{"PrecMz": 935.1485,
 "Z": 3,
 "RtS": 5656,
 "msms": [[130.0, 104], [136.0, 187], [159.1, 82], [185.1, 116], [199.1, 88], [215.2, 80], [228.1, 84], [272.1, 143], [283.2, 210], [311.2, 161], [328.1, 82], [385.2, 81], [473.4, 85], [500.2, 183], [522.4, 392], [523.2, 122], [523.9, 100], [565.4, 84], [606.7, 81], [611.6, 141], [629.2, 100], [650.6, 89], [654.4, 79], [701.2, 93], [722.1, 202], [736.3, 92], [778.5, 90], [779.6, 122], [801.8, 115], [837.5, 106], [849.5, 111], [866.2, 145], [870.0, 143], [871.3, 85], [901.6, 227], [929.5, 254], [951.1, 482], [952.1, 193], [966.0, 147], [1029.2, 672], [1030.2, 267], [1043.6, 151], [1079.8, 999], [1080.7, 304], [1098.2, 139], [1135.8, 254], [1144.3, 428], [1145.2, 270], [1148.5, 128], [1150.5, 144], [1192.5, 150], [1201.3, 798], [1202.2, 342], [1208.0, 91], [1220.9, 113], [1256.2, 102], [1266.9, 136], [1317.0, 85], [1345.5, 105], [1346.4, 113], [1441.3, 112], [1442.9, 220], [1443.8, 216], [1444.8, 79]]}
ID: IGTMNETGVVAEAMIRPLEETVSVTR
Confidence: 90%
Calculated monoisotopic mass: 2802.4256 Da; Protein: Armadillo repeat containing, X-linked 4 (Armcx4, E9PWM3); Residues: 224-249; Neutral mass: 2802.424 Da; Order not fixed by the main ion series: G8-V9, A13-R16, P17-R26
Marked peaks: 801.8 y14^2+; 866.2 y15^2+; 901.6 y16^2+; 951.1 y17^2+; 1029.2 y19^2+; 1079.8 y20^2+; 1144.3 y21^2+; 1201.3 y22^2+; 1266.9 y23^2+; 1317.0 y24^2+; 1345.5 y25^2+; 272.1 b3; 837.5 b16^2+; 385.2 b4-18; 500.2 b5-17; 629.2 b6-17; 929.5 precursor-18^3+

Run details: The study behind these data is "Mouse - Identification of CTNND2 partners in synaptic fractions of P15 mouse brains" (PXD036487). The sample comes from Mus musculus. The study seeks binding partners of the synaptic protein CTNND2 (delta-catenin) in developing synapses. Synaptic membrane fractions from postnatal day 15 mouse brains were immunoprecipitated with an anti-CTNND2 antibody or control rabbit IgG, and the bound proteins were identified by LC-MS/MS. Brain subcellular fractionation gave CHAPS-solubilised synaptic membranes; co-IP used anti-CTNND2 or IgG cross-linked to protein G magnetic beads; on-bead trypsin/LysC digestion; C18 StageTip desalting; LC-MS/MS on an Orbitrap Fusion. The sample: strain: Swiss; material: brain synaptic membrane fraction; time: postnatal day 15. The proteins underwent trypsin digestion. The spectra come from Orbitrap Fusion, and fragmentation was by HCD. MS2 resolution: low (0.5 m/z tolerance).